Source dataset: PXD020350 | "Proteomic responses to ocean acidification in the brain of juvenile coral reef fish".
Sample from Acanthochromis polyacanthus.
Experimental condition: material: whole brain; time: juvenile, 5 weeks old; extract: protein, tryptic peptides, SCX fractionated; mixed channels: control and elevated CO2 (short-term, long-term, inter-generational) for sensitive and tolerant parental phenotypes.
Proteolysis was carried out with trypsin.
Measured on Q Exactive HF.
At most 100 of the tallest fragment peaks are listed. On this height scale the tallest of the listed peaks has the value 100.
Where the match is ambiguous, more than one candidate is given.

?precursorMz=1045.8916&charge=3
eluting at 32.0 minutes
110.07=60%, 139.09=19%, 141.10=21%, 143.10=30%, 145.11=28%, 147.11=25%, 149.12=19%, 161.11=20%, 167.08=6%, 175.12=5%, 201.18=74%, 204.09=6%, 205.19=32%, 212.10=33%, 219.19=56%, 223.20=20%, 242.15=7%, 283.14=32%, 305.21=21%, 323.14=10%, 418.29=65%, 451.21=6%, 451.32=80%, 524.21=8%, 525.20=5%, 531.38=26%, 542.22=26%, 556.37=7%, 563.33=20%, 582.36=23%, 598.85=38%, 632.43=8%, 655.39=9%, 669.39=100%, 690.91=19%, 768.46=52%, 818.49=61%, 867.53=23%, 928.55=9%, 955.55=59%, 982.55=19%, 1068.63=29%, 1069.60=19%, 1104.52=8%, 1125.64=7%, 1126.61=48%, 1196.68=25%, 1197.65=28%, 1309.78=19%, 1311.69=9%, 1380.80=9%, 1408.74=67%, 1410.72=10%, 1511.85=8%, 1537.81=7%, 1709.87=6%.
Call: [+304.2054]-LLTGEHIGALAMSEPNAGSDVVSMK[+304.2054]
Reliability: high, 99%
Alternatives: none in contention
Elemental formula: C121[13C]14H227N35[15N]2O43S2
Calculated monoisotopic mass: 3134.6565 Da
Source protein: Isovaleryl-CoA dehydrogenase, mitochondrial (A0A3Q1G4K4)
Position in protein: 149-173
Protein's organism: Acanthochromis polyacanthus
Neutral mass: 3134.653 Da
Order not shown by the fragments: G4-E5, S13-E14, G18-S19
Ions assigned:
451.32 → y1 +K[+304.2054]
582.36 → y2 +M
669.39 → y3 +S
768.46 → y4 +V
867.53 → y5 +V
982.55 → y6 +D
1126.61 → y8 +GS
1197.65 → y9 +A
1311.69 → y10 +N
1408.74 → y11 +P
418.29 → b1 +[+304.2054]-L
531.38 → b2 +L
632.43 → b3 +T
818.49 → b5 +GE
955.55 → b6 +H
1068.63 → b7 +I
1125.64 → b8 +G
563.33 → b8^2
1196.68 → b9 +A
598.85 → b9^2
1309.78 → b10 +L
655.39 → b10^2
1380.80 → b11 +A
690.91 → b11^2
1511.85 → b12 +M
212.10 → internal PN
242.15 → internal IGA
283.14 → internal PNA
542.22 → internal PNAGSD
110.07 → immonium H
305.21 → cleaved tag